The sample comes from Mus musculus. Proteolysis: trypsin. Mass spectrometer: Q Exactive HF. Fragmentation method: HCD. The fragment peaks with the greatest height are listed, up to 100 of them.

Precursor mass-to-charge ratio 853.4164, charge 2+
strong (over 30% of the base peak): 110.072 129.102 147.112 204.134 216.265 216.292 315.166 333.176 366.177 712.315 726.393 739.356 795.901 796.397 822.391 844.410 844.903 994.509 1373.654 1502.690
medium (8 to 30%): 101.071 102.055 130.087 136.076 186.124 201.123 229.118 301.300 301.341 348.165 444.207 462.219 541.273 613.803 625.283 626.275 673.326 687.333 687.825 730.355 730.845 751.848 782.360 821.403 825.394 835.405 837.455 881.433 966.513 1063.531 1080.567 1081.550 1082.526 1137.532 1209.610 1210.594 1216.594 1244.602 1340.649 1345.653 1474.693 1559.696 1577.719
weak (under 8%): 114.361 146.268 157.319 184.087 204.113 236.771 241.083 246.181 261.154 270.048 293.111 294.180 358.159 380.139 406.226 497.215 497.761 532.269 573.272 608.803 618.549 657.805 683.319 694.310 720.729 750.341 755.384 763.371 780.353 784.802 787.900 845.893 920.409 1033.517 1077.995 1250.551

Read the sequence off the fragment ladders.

Neutral precursor mass: 1704.818 Da, from m/z 853.4164 at charge 2+.

Stepping through the y ions from the C-terminus, beginning from water plus a proton (19.018):
y1 147.112: +128.094 = K
y2 204.134: +57.022 = G
y3 333.176: +129.042 = E
y4 462.219: +129.043 = E
y5 625.283: +163.064 = Y
y6 712.315: +87.032 = S
y7 825.394: +113.079 = L/I
y9 1080.567: +255.173 = possibly R + V (order not shown)
y10 1209.610: +129.043 = E
y11 1340.649: +131.039 = M
Remainder from the last y ion to MH+: 365.18 = unidentified residues

b-ion series, N-terminus onward, starting at 1.007 (a proton):
b2 229.118: +228.111 = possibly D + L/I, or E + V, or M + P (order not shown)
b3 366.177: +137.059 = H
b4 497.215: +131.038 = M
b6 782.360: +285.145 = possibly E + R, or V + W (order not shown)
b7 881.433: +99.073 = V
b8 994.509: +113.076 = L/I
b9 1081.550: +87.041 = S
b10 1244.602: +163.052 = Y
b11 1373.654: +129.052 = E
b12 1502.690: +129.036 = E
b13 1559.696: +57.006 = G
From the final b ion to the whole peptide (MH+ minus water): 128.12 = K

From b 782.360, y 1080.567 and the neutral mass: 156.09 = R

These singly charged ions give only part of the sequence: [228.111]HMERVLSYEEGK. L stands for leucine or isoleucine, which have the same mass.

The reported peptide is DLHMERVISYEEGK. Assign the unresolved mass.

- DL: calculated 228.111, observed 228.111
Whole peptide: calculated 1704.814 Da, measured 1704.818.

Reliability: secure, 99%
Peak assignments:
- 204.134: y2
- 712.315: y6
- 333.176: y3
- 1373.654: b11
- 796.397: y13^2+ 13C
- 129.102: y1-H2O
- 315.166: y3-H2O
- 366.177: b3
- 844.903: p-NH3^2+
- 994.509: b8
- 1502.690: b12
- 739.356: y12^2+
- 795.901: y13^2+
- 147.112: y1
- 844.410: p-H2O^2+
- 110.072: immonium H
- 130.087: y1-NH3
- 186.124: y2-H2O
- 687.333: b11^2+
- 751.848: b12^2+
- 462.219: y4
- 881.433: b7
- 1081.550: b9
- 1340.649: y11
- 1244.602: b10
- 444.207: y4-H2O
- 966.513: a8
- 625.283: y5
- 1474.693: a12
- 541.273: b9^2+
- 1559.696: b13
- 782.360: b6
- 136.076: immonium Y
- 1063.531: b9-H2O
- 201.123: a2
- 825.394: y7
- 730.845: y12-NH3^2+
- 1345.653: a11
- 613.803: b10-H2O^2+
- 229.118: b2
- 1209.610: y10
- 348.165: b3-H2O
- 1080.567: y9
- 730.355: y12-H2O^2+
- 102.055: immonium E
- 780.353: b13^2+
- 694.310: y6-H2O
- 532.269: b9-H2O^2+
- 497.215: b4
- 497.761: b8^2+
- 293.111: internal YE